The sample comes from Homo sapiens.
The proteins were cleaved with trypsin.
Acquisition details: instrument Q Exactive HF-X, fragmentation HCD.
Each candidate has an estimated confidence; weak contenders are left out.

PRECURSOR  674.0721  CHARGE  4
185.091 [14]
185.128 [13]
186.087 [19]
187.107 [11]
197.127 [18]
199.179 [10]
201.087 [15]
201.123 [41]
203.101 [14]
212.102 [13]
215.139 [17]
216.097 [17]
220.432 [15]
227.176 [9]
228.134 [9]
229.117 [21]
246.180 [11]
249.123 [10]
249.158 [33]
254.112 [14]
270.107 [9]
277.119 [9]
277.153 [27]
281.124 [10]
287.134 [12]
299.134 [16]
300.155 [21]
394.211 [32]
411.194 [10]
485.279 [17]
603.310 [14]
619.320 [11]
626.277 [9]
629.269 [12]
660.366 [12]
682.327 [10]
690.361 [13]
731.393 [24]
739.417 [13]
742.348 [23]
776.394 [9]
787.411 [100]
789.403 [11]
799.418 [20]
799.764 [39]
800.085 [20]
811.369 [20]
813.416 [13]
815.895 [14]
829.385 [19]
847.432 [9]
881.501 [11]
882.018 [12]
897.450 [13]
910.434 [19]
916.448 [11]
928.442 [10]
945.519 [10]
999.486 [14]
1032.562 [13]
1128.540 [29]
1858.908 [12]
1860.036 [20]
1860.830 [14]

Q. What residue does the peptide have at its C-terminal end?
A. K (lysine).

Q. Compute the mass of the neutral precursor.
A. 2692.259 Da [(m/z − 1.00728) × 4].

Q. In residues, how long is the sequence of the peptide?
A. 24 amino acid residues.

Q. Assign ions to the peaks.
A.
y2	246.180
y5	619.320
y6	690.361
y7	787.411
y7++	394.211
y8	916.448
b5	629.269
b6	742.348
b7	829.385
b8	928.442
b9	999.486
b10	1128.540
b15++	815.895
b7-H2O	811.369
b8-H2O	910.434
int. TNA	287.134
int. VAE	300.155
int. PANQ	411.194

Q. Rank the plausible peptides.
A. AYHEQLSVAEITNACFEPANQMVK [0.99]

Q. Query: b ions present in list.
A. b5, b6, b7, b8, b9, b10 and b15.

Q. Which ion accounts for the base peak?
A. At m/z 787.411 the ion is y7, which denotes the last 7 residues (PANQMVK), charge 1+.

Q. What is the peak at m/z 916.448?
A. m/z 916.448: y8, the last 8 residues (EPANQMVK), charge 1+.

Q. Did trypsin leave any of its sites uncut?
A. It has none.